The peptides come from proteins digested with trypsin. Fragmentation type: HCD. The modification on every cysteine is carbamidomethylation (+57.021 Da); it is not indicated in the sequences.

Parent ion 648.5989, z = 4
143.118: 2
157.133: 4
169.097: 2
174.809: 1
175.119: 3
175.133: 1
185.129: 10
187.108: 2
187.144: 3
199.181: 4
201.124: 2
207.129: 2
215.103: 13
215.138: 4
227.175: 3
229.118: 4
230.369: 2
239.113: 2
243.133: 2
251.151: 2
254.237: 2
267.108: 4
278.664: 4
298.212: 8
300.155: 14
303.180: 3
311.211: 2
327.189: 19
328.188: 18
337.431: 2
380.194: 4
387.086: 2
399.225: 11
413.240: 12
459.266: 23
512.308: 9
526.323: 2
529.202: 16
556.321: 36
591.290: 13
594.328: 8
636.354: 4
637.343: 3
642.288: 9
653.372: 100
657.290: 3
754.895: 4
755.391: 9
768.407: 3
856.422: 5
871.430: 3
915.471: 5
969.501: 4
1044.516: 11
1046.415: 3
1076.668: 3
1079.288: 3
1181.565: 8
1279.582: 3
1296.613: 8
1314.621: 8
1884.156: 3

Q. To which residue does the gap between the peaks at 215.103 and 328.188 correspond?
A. Delta = 113.085; match: leucine or isoleucine (L/I) (residue mass 113.084).

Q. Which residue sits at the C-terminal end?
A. Arginine (R)

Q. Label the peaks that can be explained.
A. {"157.133": "int(LA-CO)", "175.119": "y1", "185.129": "int(LA)", "187.108": "a2", "187.144": "int(TL-CO)", "199.181": "int(LL-CO)", "201.124": "int(DL-CO)", "215.103": "b2", "215.138": "int(TL)", "227.175": "int(LL)", "229.118": "int(DL)", "239.113": "int(HE-CO)", "243.133": "int(LE)", "251.151": "int(IH)", "267.108": "int(HE)", "278.664": "y6++", "298.212": "int(LAL)", "300.155": "int(DLA)", "303.180": "y3", "327.189": "y7++", "328.188": "b3", "380.194": "int(IHE)", "399.225": "b4", "413.240": "int(DLAL)", "459.266": "y5", "512.308": "b5", "529.202": "int(HEFD)", "556.321": "y6", "591.290": "y11++", "636.354": "y7-NH3", "653.372": "y7", "754.895": "y14++", "755.391": "y21+++", "768.407": "y8", "915.471": "y9", "1044.516": "y10", "1181.565": "y11"}

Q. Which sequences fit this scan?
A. VDLALLEDTLTLIHEFDPPGVGAR (98%)

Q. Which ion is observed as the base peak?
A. Peak m/z 653.372 -> y7: the last 7 residues (PPGVGAR), charge 1+.

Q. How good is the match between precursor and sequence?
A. We calculate m/z 648.5983, so the error is +0.9 ppm.